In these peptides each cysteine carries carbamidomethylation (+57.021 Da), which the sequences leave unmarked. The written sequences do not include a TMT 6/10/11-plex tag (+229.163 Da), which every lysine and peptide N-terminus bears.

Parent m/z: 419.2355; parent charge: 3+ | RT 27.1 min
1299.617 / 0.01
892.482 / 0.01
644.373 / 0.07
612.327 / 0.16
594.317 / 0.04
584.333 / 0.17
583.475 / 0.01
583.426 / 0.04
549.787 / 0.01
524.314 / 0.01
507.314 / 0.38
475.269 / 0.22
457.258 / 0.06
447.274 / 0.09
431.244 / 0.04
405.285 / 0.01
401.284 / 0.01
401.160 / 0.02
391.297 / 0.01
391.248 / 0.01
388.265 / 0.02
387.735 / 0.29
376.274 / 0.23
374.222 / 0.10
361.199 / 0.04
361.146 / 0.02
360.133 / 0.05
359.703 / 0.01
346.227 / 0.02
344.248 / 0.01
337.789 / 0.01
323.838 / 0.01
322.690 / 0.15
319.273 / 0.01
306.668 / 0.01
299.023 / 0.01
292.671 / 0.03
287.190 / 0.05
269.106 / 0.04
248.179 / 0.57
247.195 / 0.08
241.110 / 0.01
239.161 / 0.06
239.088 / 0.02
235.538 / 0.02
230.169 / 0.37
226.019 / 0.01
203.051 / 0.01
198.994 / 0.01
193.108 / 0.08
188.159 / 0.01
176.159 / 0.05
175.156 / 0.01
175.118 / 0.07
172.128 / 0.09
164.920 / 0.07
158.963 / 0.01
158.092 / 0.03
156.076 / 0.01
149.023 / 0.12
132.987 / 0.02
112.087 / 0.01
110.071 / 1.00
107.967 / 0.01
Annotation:
y1 +K: 376.274
y2 +M: 507.314
y3 +H: 644.373
y3 2+: 322.690
b1 +G: 287.190
b2 +S: 374.222
b3 +T: 475.269
b4 +H: 612.327
b4 2+: 306.668
b3-H2O: 457.258
b4-H2O: 594.317
a2: 346.227
a3: 447.274
a4: 584.333
int. HM-CO: 241.110
int. HM: 269.106
imm H: 110.071
cleaved tag: 230.169
First choice: GSTHHMK
Match probability: 0.99
Could also be: none close
Monoisotopic mass: 1254.6909 Da
Error: -4.9 ppm
Cleavages seen: 6 of 6
Observed mass: 1254.685 Da
Residues whose order the peaks leave open: none

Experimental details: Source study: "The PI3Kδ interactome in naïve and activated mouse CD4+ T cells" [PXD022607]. Organism of origin: Mus musculus. The sample: material: CD4+ T cell blasts; extract: streptavidin affinity purification; mixed: p110δ-AviTag vs control pull-down, unstimulated vs TCR-stimulated. Enzyme: trypsin. Note that the data were acquired on Q Exactive Plus with HCD fragmentation.